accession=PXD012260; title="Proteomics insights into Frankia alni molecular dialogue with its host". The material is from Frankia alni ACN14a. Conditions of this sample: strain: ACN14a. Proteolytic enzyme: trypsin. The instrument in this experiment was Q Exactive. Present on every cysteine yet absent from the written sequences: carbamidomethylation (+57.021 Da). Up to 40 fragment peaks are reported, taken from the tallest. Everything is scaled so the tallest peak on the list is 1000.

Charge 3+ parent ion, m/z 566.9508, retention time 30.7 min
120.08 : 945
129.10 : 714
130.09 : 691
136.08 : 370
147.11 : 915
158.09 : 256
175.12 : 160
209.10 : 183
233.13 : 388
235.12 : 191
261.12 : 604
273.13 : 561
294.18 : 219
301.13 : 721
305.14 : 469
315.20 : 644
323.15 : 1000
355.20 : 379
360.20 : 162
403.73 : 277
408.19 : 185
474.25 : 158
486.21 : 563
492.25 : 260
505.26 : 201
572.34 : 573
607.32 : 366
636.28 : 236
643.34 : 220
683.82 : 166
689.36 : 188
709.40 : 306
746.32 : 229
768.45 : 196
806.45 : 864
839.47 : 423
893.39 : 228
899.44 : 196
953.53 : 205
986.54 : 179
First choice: NAHYPYFPHGSLPAK
ID confidence: almost certain, 99%
Next best: none
PTMs: none
Error: -0.5 ppm
Backbone bonds with an ion: 10 of 14
Taxon: Frankia alni
Stretches of unproven order: N1-A2, P5-Y6, G10-S11, P13-A14
Assigned peaks: 120.08 imm F, 129.10 y1-H2O, 130.09 y1-NH3, 136.08 imm Y, 147.11 y1, 158.09 a2, 209.10 internal AH, 233.13 internal YP-CO, 235.12 internal PH, 261.12 internal YP, 273.13 internal HY-CO, 301.13 internal HY, 305.14 b3-H2O, 315.20 y3, 323.15 b3, 355.20 y7 2+, 403.73 y8 2+, 408.19 internal PYF, 486.21 b4, 492.25 internal PHGSL, 505.26 y13 3+, 572.34 y6, 607.32 y11 2+, 636.28 b11 2+, 683.82 b12-H2O 2+, 709.40 y7, 746.32 b6, 806.45 y8, 893.39 b7, 953.53 y9